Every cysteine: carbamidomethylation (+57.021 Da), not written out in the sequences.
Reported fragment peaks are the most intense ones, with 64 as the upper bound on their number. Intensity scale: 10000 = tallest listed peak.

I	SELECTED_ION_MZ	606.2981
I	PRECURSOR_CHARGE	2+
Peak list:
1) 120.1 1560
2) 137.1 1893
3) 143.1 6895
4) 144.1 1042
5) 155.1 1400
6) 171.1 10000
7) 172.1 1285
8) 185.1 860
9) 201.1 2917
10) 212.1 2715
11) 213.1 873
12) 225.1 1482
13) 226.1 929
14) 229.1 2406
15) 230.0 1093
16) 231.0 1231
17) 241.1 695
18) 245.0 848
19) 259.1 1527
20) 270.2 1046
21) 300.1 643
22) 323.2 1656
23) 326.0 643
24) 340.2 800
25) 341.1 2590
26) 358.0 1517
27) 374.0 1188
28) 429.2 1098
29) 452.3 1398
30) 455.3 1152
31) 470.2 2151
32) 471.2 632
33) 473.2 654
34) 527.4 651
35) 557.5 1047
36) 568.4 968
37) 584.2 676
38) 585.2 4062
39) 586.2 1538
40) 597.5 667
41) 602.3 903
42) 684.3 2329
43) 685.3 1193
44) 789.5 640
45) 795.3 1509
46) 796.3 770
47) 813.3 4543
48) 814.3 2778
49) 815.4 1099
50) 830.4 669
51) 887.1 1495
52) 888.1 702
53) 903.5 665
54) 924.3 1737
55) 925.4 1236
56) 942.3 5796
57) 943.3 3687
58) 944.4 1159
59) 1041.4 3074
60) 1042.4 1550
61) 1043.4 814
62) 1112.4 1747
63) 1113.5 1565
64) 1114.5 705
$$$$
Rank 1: VAVEEVDEEGK(+8)
Reliability: 0.99
Other candidates: none
PTMs: a heavy SILAC label on K11
Elemental formula: C44[13C]6H82N10[15N]2O22
Monoisotopic mass: 1210.5809 Da
Mass error: +0.6 ppm
Explained intensity: 60%
Backbone bonds with an ion: 10 of 10
Taxon: Homo sapiens
Stretches of unproven order: none
What each peak is:
137.1: y1-H2O
143.1: a2
155.1: y1
171.1: b2
212.1: y2
270.2: b3
323.2: y3-H2O
341.1: y3
470.2: y4
471.2: y4 M+1
585.2: y5
586.2: y5 M+1
684.3: y6
685.3: y6 M+1
795.3: y7-H2O
813.3: y7
814.3: y7 M+1
924.3: y8-H2O
942.3: y8
943.3: y8 M+1
1041.4: y9
1042.4: y9 M+1
1112.4: y10

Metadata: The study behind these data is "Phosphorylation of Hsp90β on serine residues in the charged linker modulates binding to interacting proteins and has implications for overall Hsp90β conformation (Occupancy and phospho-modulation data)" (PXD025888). Origin (species): Homo sapiens. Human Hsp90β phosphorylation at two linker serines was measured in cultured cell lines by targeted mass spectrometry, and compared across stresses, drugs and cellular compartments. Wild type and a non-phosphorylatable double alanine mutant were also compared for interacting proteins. The mass spectrometer was Orbitrap Fusion. The fragment scans are low resolution (about ±0.5 m/z).